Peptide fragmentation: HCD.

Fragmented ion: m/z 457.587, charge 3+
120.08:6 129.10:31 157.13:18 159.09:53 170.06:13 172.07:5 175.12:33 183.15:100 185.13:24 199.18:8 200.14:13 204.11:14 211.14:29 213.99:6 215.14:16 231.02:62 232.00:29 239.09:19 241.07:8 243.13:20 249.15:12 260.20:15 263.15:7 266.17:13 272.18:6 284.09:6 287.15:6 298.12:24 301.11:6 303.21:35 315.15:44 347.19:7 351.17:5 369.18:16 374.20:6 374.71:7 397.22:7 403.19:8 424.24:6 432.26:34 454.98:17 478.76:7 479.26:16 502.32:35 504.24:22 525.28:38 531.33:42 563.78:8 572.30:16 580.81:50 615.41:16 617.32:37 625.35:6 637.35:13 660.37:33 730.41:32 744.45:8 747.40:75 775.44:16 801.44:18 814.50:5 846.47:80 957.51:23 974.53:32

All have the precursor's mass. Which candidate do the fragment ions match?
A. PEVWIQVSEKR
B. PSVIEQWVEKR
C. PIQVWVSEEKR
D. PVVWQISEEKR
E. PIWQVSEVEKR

E fits best. b and y ions with a match: 4 for A, 6 for B, 8 for C, 4 for D and 15 for E.

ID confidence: confident, 99%
Assignments:
159.09: Imm-W
175.12: y1
183.15: a2
211.14: b2
266.17: y4++
287.15: int WQ-CO
303.21: y2
315.15: int WQ
374.20: y6++
397.22: b3
432.26: y3
478.76: y8-H2O++
479.26: y8-NH3++
525.28: b4
531.33: y4
572.30: y9-NH3++
580.81: y9++
637.35: y10++
660.37: y5
747.40: y6
846.47: y7
957.51: y8-NH3
974.53: y8